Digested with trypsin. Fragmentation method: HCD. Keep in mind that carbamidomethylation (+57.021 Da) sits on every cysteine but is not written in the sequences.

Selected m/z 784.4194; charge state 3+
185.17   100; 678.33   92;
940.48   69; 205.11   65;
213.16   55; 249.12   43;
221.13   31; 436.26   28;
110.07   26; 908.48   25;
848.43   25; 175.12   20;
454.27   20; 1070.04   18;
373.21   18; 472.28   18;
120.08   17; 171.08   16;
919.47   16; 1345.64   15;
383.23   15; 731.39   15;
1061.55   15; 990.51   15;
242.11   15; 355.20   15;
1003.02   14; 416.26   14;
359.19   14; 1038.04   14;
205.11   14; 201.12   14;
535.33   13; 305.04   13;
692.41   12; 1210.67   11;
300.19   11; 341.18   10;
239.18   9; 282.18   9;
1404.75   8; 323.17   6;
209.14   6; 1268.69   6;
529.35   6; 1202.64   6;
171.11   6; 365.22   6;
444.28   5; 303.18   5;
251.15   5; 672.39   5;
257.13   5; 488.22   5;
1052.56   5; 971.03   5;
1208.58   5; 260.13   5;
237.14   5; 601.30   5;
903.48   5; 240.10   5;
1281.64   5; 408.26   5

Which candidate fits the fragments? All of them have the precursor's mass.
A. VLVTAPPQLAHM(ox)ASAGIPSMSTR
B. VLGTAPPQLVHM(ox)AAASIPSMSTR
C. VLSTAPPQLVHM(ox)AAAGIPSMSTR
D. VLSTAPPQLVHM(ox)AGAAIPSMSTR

Best fit: C
Counting the matched b and y ions gives 6 for A, 4 for B, 13 for C and 11 for D.

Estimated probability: 99%
Fragment assignments:
110.07	immonium H
171.11	internal-GI
175.12	y1
185.17	a2
201.12	internal-LS
209.14	internal-VH-CO
213.16	b2
237.14	internal-VH
242.11	internal-STA-H2O
260.13	internal-STA
282.18	b3-H2O
300.19	b3
323.17	internal-PPQ
355.20	internal-GIPS
373.21	internal-LSTA
383.23	b4-H2O
436.26	internal-PPQL
444.28	a5
454.27	b5-H2O
472.28	b5
535.33	internal-PPQLV
672.39	internal-PPQLVH
678.33	y6
848.43	y8
908.48	y18-CH4SO^2
919.47	y9
940.48	y18^2
990.51	y10
1038.04	y21-CH4SO^2
1061.55	y11
1070.04	y21^2
1208.58	y12
1281.64	y13-CH4SO
1345.64	y13